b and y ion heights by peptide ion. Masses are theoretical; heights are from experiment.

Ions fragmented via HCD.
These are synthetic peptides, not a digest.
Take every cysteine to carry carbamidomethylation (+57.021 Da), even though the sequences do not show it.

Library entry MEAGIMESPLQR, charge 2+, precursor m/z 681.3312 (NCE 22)
175.119; 5.7 "y1+" | 261.090; 31.5 "b2+" | 303.178; 2.2 "y2+" | 332.127; 18.5 "b3+"
389.149; 17.6 "b4+" | 416.262; 2.3 "y3+" | 430.718; 2.1 "y7++" | 487.260; 1.1 "y8++"
502.233; 36.4 "b5+" | 513.314; 20.8 "y4+" | 515.771; 0.8 "y9++" | 551.290; 20.9 "y10++"
600.346; 35.1 "y5+" | 615.811; 5.1 "y11++" | 633.273; 10.3 "b6+" | 729.389; 38.5 "y6+"
762.316; 9.6 "b7+" | 849.348; 6.1 "b8+" | 860.429; 100.0 "y7+" | 973.514; 10.4 "y8+"
1030.535; 22.4 "y9+" | 1059.485; 1.1 "b10+" | 1101.572; 28.0 "y10+" | 1187.543; 2.8 "b11+"
1230.615; 2.0 "y11+"

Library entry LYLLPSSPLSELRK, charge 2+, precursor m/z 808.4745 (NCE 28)
147.113; 0.7 "y1+" | 277.155; 68.8 "b2+" | 303.214; 0.9 "y2+" | 390.239; 100.0 "b3+"
416.298; 2.3 "y3+" | 421.758; 0.7 "y7++" | 465.274; 1.6 "y8++" | 503.323; 9.8 "b4+"
508.790; 0.7 "y9++" | 545.341; 0.7 "y4+" | 557.317; 39.2 "y10++" | 600.376; 0.5 "b5+"
613.859; 18.1 "y11++" | 632.373; 1.3 "y5+" | 670.401; 6.8 "y12++" | 687.408; 0.3 "b6+"
745.457; 0.4 "y6+" | 751.932; 2.8 "y13++" | 774.440; 0.7 "b7+" | 842.509; 7.8 "y7+"
929.541; 2.9 "y8+" | 1016.573; 4.5 "y9+" | 1113.626; 99.0 "y10+" | 1226.710; 7.4 "y11+"
1339.794; 4.1 "y12+"

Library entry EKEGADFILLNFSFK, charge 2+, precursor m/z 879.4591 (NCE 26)
147.113; 24.6 "y1+" | 258.145; 29.2 "b2+" | 294.181; 31.9 "y2+" | 381.213; 35.3 "y3+"
387.187; 62.7 "b3+" | 444.209; 6.1 "b4+" | 515.246; 9.7 "b5+" | 528.282; 34.7 "y4+"
630.273; 46.4 "b6+" | 642.325; 75.6 "y5+" | 755.409; 68.6 "y6+" | 777.341; 13.0 "b7+"
806.406; 7.7 "b14++" | 814.938; 37.9 "y14++" | 868.493; 100.0 "y7+" | 890.425; 26.2 "b8+"
981.577; 54.7 "y8+" | 1003.509; 18.6 "b9+" | 1116.594; 19.1 "b10+" | 1128.645; 66.2 "y9+"
1230.636; 8.9 "b11+" | 1243.672; 68.7 "y10+" | 1314.709; 21.8 "y11+" | 1371.731; 76.2 "y12+"
1377.705; 5.5 "b12+" | 1464.737; 6.3 "b13+" | 1500.773; 87.9 "y13+" | 1611.805; 4.3 "b14+"

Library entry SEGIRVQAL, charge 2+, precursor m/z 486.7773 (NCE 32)
132.102; 18.5 "y1+" | 203.139; 11.2 "y2+" | 217.082; 26.7 "b2+" | 272.148; 0.4 "b5++"
274.103; 8.3 "b3+" | 331.198; 1.0 "y3+" | 385.711; 1.0 "b7++" | 387.187; 0.6 "b4+"
421.230; 0.5 "b8++" | 543.289; 7.6 "b5+" | 586.367; 13.0 "y5+" | 642.357; 5.2 "b6+"
699.451; 5.8 "y6+" | 756.473; 100.0 "y7+" | 770.416; 20.2 "b7+" | 841.453; 13.3 "b8+"
885.515; 3.2 "y8+"